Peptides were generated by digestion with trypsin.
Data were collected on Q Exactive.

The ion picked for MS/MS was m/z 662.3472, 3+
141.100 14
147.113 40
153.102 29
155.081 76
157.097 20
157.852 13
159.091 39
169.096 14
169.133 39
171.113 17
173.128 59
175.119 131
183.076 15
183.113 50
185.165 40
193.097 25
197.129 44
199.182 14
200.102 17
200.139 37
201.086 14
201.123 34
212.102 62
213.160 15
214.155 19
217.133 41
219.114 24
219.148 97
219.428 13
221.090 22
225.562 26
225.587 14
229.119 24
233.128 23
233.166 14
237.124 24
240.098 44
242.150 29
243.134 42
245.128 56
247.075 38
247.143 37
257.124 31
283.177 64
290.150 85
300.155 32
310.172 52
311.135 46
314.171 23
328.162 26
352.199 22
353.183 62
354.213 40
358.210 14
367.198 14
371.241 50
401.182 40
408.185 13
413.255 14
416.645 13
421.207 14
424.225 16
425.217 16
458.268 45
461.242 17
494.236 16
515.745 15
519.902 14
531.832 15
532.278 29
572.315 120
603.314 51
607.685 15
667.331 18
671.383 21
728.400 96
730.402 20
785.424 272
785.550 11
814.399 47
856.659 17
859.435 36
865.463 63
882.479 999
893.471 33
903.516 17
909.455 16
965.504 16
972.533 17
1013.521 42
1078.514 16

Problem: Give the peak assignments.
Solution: 175.119 is y1 +R; 371.241 is y3 +PV; 458.268 is y4 +S; 572.315 is y5 +N; 671.383 is y6 +V; 728.400 is y7 +G; 785.424 is y8 +G; 882.479 is y9 +P; 1013.521 is y10 +M; 290.150 is b3 +AAF; 532.278 is b5 +LE; 603.314 is b6 +A; 859.435 is b8 +QQ; 354.213 is y3-NH3; 865.463 is y9-NH3; 155.081 is PG internal; 157.097 is GV internal; 169.133 is PV-CO internal; 183.076 is EA-H2O internal; 197.129 is PV internal; 200.102 is AQ internal; 201.086 is EA internal; 212.102 is PGG internal; 214.155 is QL-CO internal; 219.114 is AF internal; 242.150 is QL internal; 243.134 is LE internal; 257.124 is QQ internal; 314.171 is LEA internal; 328.162 is AQQ internal; 425.217 is PGGVN internal; 461.242 is AFLE internal

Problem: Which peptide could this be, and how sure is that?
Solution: AAFLEAQQLMPGGVNSPVR
How sure: almost certain

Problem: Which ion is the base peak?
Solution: You are looking at y9 at m/z 882.479, which corresponds to the last 9 residues (PGGVNSPVR), charge 1+.

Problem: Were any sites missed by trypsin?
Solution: None.

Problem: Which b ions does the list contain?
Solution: b3, b5, b6 and b8.

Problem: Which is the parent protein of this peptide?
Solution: Glutamate-1-semialdehyde 2,1-aminomutase (hemL, A0A0B6ABE9), residues 9 to 27.